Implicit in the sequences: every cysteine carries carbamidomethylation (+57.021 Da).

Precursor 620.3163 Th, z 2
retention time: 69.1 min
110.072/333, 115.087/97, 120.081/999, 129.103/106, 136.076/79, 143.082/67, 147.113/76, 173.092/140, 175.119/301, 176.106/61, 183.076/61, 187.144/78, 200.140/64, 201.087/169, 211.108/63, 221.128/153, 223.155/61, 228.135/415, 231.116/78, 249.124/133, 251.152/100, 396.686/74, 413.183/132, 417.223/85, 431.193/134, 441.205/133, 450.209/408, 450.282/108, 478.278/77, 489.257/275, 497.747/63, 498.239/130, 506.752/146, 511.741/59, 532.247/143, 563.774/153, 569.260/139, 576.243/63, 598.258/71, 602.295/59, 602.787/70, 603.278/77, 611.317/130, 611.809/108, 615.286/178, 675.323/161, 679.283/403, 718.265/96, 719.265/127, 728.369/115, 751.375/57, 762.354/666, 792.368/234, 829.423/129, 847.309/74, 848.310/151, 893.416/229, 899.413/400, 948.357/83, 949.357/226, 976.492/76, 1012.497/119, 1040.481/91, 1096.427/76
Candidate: LNLHSADWQR [confident, 99%]
Mods: none | Elemental formula: C54H82N18O16 | Error: +2.0 ppm | Share of listed intensity explained: 44% | Bond coverage: 7 of 9 | Precursor neutral mass: 1238.618 Da
Fragment ions:
175.119 → y1
489.257 → y3
675.323 → y5
762.354 → y6
899.413 → y7
450.209 → y7^2
1012.497 → y8
506.752 → y8^2
563.774 → y9^2
228.135 → b2
478.278 → b4
751.375 → b7
441.205 → y7-18^2
497.747 → y8-18^2
498.239 → y8-17^2
211.108 → b2-17
200.140 → a2
450.282 → a4
611.317 → parent-18^2
611.809 → parent-17^2
223.155 → LH-28 internal
251.152 → LH internal
110.072 → imm(H)
Probable co-eluting peptide: EAFTLM[Oxidation]DQNR, charge 2, m/z 620.79; its peaks: b2 201.087, y3 417.223, y4 532.247, y5 679.283, y6 792.368, y7 893.416, y8 1040.481

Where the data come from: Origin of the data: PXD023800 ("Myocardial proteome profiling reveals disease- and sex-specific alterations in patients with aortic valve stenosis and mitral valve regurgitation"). Sample: Homo sapiens. Sample conditions: run type: pooled QC; method: Q Exactive HF-X, label-free data-dependent acquisition, unfractionated. Enzymatic digestion was performed using trypsin. Fragmentation used: HCD.